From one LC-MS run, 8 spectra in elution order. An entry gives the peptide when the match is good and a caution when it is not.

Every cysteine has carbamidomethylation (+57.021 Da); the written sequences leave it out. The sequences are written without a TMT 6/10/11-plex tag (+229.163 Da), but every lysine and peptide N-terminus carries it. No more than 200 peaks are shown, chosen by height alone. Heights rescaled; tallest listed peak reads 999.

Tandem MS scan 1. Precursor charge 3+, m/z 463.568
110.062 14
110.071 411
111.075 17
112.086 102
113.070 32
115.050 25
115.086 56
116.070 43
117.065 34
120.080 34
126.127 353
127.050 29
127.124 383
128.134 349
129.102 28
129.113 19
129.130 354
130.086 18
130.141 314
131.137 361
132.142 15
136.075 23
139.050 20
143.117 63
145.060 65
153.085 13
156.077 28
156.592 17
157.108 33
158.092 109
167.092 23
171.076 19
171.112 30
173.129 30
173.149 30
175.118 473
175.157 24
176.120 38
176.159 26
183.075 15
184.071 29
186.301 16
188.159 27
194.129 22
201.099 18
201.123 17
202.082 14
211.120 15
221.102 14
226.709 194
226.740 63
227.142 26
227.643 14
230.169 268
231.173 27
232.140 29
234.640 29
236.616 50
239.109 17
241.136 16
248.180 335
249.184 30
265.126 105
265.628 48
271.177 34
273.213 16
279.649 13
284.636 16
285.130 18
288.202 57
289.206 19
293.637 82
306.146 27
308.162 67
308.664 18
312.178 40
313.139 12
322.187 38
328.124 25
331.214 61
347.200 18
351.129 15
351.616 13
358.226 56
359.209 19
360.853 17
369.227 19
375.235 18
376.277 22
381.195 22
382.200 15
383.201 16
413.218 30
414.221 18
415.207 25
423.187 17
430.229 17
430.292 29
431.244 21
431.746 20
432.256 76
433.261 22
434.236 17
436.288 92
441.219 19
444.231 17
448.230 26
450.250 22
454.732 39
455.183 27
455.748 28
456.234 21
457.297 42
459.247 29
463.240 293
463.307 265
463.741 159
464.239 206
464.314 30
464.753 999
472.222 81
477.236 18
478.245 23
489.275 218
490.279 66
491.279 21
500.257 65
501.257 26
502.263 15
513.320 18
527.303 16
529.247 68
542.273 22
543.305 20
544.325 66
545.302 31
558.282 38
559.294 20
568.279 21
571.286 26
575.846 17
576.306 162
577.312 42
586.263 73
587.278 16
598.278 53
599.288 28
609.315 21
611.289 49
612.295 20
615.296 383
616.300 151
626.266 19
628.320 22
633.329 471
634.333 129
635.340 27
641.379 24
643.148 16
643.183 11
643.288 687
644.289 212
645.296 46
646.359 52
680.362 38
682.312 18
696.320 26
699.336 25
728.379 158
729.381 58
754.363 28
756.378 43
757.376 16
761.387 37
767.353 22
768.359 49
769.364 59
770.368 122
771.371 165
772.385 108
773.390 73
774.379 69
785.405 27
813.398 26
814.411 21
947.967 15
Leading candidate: TVTDDQSTHR (fairly high, 95%)
Theoretical neutral mass: 1387.6895 Da
Bonds covered: 8 of 9
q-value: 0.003
Marked peaks: 110.07 (immonium H); 111.08 (immonium H isotope); 112.09 (immonium R-NH3); 126.13 (tag reporter); 127.12 (tag reporter); 128.13 (tag reporter); 129.11 (immonium R); 129.13 (tag reporter); 130.14 (tag reporter); 131.14 (tag reporter); 132.14 (tag reporter isotope); 156.59 (y2++); 157.11 (y1-H2O); 158.09 (y1-NH3); 175.12 (y1); 176.12 (y1 isotope); 230.17 (whole tag); 231.17 (whole tag isotope); 306.15 (y5-NH3++); 312.18 (y2); 331.21 (b1); 413.22 (y3); 414.22 (y3 isotope); 430.29 (b2); 500.26 (y4); 501.26 (y4 isotope); 502.26 (y4 2nd isotope); 513.32 (b3-H2O); 599.29 (b9-NH3++); 611.29 (y5-NH3); 612.30 (y5-NH3 isotope); 628.32 (y5); 646.36 (b4); 761.39 (b5)

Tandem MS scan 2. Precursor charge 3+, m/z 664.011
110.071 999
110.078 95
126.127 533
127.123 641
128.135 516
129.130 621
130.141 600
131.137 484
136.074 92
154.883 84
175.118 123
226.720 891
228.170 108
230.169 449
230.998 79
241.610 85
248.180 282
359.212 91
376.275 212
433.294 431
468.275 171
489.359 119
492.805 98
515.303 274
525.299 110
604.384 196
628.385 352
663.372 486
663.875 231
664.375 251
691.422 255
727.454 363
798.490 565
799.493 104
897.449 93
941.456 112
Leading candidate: none found

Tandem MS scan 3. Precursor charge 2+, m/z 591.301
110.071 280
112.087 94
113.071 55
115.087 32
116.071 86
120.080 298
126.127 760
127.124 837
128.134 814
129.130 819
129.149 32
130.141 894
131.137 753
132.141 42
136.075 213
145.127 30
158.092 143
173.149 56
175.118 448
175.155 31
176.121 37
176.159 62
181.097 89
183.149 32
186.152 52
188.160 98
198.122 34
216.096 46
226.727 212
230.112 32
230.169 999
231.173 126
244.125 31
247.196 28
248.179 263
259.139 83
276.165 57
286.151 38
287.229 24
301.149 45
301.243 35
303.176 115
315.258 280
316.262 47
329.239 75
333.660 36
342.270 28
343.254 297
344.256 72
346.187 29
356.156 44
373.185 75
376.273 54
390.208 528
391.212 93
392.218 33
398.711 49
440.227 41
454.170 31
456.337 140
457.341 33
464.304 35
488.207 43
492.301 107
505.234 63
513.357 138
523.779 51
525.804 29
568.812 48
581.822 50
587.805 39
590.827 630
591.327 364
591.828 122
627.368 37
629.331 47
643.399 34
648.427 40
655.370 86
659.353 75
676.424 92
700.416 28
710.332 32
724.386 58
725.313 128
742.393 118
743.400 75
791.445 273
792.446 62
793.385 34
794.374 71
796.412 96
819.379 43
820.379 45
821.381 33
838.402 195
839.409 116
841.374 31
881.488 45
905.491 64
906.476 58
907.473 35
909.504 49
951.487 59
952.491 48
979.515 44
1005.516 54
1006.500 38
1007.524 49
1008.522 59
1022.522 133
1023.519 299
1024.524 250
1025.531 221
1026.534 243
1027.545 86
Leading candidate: not identified

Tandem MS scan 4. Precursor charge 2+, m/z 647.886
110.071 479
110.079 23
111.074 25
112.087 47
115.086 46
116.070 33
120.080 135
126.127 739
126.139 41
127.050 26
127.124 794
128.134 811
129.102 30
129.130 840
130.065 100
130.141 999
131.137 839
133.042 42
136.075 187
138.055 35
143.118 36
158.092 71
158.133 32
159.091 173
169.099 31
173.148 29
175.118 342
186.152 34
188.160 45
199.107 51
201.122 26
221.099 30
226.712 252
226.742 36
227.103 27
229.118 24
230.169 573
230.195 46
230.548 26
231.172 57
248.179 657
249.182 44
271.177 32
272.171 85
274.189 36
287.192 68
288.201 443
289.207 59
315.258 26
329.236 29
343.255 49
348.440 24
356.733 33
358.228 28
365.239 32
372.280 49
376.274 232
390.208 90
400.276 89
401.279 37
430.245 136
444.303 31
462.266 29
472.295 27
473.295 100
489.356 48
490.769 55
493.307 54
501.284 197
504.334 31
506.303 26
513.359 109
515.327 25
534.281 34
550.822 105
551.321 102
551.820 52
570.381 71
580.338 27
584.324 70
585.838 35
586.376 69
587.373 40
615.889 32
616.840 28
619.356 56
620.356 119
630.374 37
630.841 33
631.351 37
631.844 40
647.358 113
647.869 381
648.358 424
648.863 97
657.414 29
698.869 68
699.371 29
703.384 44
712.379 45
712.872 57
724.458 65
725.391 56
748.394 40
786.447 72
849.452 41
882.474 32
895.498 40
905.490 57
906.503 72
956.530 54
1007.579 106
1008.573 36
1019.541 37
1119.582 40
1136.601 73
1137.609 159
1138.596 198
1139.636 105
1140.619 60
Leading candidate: GILGPGPADLR (fairly high, 95%)
Theoretical neutral mass: 1293.7608 Da
Bonds covered: 7 of 10
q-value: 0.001
Marked peaks: 112.09 (immonium R-NH3); 126.13 (tag reporter); 127.12 (tag reporter); 128.13 (tag reporter); 129.13 (tag reporter); 130.14 (tag reporter); 131.14 (tag reporter); 158.09 (y1-NH3); 175.12 (y1); 230.17 (whole tag); 231.17 (whole tag isotope); 271.18 (y2-NH3); 287.19 (b1); 288.20 (y2); 289.21 (y2 isotope); 372.28 (a2); 400.28 (b2); 401.28 (b2 isotope); 513.36 (b3); 570.38 (b4); 724.46 (b6); 725.39 (y7); 895.50 (y9); 1007.58 (b9); 1008.57 (b9 isotope)

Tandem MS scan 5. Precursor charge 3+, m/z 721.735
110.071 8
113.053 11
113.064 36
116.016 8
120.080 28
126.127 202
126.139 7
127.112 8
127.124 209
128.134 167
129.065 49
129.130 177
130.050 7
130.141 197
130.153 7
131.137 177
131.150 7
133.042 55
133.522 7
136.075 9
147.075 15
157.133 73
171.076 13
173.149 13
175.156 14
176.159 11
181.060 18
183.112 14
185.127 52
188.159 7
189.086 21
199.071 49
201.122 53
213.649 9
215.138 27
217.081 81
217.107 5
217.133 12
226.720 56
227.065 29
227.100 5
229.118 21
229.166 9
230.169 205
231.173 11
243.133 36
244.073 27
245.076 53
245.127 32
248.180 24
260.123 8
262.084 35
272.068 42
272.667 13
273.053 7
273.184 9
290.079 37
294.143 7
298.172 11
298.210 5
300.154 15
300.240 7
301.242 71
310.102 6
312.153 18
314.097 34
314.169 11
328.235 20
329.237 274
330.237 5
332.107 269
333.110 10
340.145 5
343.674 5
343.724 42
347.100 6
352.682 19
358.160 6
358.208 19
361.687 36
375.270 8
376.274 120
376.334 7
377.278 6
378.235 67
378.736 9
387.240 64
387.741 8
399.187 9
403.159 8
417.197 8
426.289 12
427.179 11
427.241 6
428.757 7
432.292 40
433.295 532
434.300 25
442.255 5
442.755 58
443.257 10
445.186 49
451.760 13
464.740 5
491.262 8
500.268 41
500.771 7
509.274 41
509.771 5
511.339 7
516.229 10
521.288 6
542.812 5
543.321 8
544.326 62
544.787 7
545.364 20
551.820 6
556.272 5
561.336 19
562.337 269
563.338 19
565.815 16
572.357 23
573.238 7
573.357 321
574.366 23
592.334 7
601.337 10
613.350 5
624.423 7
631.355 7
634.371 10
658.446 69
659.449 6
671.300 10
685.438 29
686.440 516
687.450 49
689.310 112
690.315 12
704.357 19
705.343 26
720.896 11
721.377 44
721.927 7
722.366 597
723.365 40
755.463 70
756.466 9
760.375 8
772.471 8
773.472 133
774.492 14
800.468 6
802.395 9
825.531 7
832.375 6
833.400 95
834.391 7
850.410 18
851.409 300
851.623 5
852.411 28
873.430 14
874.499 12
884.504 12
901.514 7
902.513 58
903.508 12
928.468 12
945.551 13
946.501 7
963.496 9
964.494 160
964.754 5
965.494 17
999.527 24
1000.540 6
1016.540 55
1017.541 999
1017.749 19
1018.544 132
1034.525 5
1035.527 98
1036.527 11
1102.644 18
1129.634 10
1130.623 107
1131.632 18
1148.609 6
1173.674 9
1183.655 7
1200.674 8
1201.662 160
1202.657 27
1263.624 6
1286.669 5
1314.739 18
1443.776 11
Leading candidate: KGEEDPLCITWK (low, 50%)
Marked peaks: 126.13 (tag reporter); 127.12 (tag reporter); 128.13 (tag reporter); 129.13 (tag reporter); 130.14 (tag reporter); 131.14 (tag reporter); 131.15 (tag reporter); 133.04 (immonium C(cam)); 230.17 (whole tag); 231.17 (whole tag isotope); 376.27 (y1); 377.28 (y1 isotope); 378.24 (b3-H2O++); 378.74 (b3-H2O++ isotope); 387.24 (b3++); 387.74 (b3++ isotope); 442.76 (b4-H2O++); 443.26 (b4-H2O++ isotope); 451.76 (b4++); 500.27 (b5-H2O++); 500.77 (b5-H2O++ isotope); 509.27 (b5++); 509.77 (b5++ isotope); 544.33 (y2-H2O); 562.34 (y2); 563.34 (y2 isotope); 755.46 (b3-H2O); 756.47 (b3-H2O isotope); 760.38 (y10++); 773.47 (b3); 884.50 (b4-H2O); 902.51 (b4); 903.51 (b4 isotope); 999.53 (b5-H2O); 1000.54 (b5-H2O isotope); 1017.54 (b5); 1018.54 (b5 isotope)

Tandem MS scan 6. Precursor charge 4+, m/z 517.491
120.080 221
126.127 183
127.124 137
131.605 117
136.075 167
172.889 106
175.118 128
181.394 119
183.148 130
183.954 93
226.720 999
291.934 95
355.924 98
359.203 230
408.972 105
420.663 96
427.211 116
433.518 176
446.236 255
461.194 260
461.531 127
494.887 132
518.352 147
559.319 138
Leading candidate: no peptide assigned

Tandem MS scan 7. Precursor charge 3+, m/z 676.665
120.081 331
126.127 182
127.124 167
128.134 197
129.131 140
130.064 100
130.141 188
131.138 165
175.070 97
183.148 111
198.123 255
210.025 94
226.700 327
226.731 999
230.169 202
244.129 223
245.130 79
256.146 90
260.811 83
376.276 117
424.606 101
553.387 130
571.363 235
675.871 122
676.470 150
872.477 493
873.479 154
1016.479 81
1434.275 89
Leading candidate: not identified

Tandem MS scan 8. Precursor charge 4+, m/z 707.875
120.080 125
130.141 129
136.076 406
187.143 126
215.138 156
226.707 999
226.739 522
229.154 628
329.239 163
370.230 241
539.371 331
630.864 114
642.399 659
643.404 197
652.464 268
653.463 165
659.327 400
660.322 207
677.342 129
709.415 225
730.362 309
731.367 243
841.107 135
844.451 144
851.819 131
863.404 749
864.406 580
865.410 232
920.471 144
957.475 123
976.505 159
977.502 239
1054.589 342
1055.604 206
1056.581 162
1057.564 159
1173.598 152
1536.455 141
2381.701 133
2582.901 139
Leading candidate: TVSCADILTIAAQQAVNLAGGPSWR (fairly high, 90%)
Theoretical neutral mass: 2827.4854 Da
Bonds covered: 7 of 24
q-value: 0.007
Marked peaks: 130.14 (tag reporter); 659.33 (y6); 660.32 (y6 isotope); 677.34 (b4); 730.36 (y7); 731.37 (y7 isotope); 863.40 (b6); 864.41 (b6 isotope); 865.41 (b6 2nd isotope); 957.48 (y9); 976.51 (b7); 1056.58 (y10)

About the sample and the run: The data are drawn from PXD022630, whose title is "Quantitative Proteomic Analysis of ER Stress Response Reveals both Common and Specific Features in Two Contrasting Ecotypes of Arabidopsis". The sample material stems from Arabidopsis thaliana. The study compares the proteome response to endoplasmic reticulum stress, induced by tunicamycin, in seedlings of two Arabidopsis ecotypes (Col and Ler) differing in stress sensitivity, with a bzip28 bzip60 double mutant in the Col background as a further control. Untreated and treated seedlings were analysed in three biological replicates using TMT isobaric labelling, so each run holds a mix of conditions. The sample: material: whole seedlings. Proteins were cut into peptides with trypsin. Run on Q Exactive, fragmented with HCD.